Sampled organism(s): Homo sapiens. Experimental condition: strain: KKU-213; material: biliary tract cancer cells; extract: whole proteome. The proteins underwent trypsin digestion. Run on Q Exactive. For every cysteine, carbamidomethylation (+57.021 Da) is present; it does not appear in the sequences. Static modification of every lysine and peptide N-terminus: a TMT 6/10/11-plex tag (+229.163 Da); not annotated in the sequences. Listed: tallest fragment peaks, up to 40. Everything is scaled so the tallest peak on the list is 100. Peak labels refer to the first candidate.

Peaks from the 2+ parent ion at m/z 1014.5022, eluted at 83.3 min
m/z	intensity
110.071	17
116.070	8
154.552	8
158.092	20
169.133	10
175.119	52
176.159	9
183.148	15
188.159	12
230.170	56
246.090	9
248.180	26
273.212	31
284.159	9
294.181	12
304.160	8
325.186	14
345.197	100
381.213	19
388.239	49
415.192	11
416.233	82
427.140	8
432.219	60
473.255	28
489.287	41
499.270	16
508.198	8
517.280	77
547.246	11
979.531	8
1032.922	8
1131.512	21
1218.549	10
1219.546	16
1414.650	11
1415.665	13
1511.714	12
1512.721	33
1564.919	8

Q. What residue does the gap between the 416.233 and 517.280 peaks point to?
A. Taking the difference yields 101.047, in agreement with threonine (T), residue mass 101.048.

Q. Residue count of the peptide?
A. 16 residues long.

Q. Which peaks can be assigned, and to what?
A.
- b_1, 345.197
- b_2, 416.233
- b_3, 517.280
- y_3, 432.219
- intact tag, 230.170
- y_1, 175.119
- a_2, 388.239
- a_3, 489.287
- y_9, 1131.512
- y_1-NH3, 158.092
- int PPVS, 381.213
- b_3-H2O, 499.270
- int PIN, 325.186
- y_12 iso1, 1415.665
- int PPV, 294.181
- y_13, 1511.714
- y_12, 1414.650
- y_4, 547.246
- y_3-NH3, 415.192
- y_10, 1218.549
- int NM, 246.090
- int PVS, 284.159
- y_2, 304.160

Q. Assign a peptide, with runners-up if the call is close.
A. DATPPVSPINMEDQER (99%)